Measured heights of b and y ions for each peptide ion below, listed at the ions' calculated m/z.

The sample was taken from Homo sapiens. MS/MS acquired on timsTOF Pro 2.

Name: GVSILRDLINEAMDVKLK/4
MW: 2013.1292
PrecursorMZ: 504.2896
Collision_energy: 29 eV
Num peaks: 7
487.360 752 y4+
602.387 752 y5+
733.428 947 y6+
804.465 999 y7+
933.507 494 y8+
1047.550 371 y9+
1081.636 474 b10+

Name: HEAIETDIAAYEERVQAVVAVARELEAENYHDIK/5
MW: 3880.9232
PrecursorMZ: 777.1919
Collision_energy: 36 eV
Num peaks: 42
256.645 436 y4++
260.197 239 y2+
267.109 297 b2+
338.146 461 b3+
341.164 283 b6++
375.224 139 y3+
395.198 355 y6++
398.677 363 b7++
451.230 624 b4+
455.219 585 b8++
459.719 344 y7++
490.738 572 b9++
495.238 380 y8++
512.283 147 y4+
526.256 497 b10++
580.273 444 b5+
672.309 483 b12++
675.346 142 y5+
681.320 211 b6+
789.389 194 y6+
794.392 200 y13++
796.347 999 b7+
843.926 291 y14++
864.415 524 b15++
879.444 97 y15++
909.431 178 b8+
918.432 144 y7+
928.445 272 b16++
928.979 186 y16++
963.963 219 b17++
978.513 400 y17++
980.468 205 b9+
989.469 203 y8+
1013.497 500 b18++
1014.031 325 y18++
1051.505 278 b10+
1063.032 241 b19++
1078.061 455 y19++
1118.511 128 y9+
1231.595 53 y10+
1547.278 105 b28++
1587.776 280 y13+

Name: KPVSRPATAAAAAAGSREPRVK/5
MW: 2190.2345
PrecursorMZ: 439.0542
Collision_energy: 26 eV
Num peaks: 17
325.223 392 b3+
454.769 392 b9++
464.770 999 y8++
490.288 355 b10++
499.335 215 y4+
500.288 477 y9++
525.806 413 b11++
535.807 293 y10++
561.325 430 b12++
568.357 379 b5+
571.325 481 y11++
596.844 460 b13++
642.363 188 y13++
728.405 324 y15++
782.439 252 b17++
871.511 82 y7+
908.531 365 b9+

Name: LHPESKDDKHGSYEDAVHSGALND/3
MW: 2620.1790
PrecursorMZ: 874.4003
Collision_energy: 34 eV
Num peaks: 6
576.262 400 y6+
713.321 455 y7+
786.340 723 y15++
922.427 400 b8+
1066.985 303 b19++
1186.025 999 y22++

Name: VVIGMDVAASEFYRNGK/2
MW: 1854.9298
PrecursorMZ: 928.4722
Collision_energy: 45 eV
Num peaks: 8
615.317 948 b6+
784.410 569 y6+
913.453 658 y7+
1000.485 999 y8+
1071.522 911 y9+
1142.559 379 y10+
1356.654 341 y12+
1487.695 417 y13+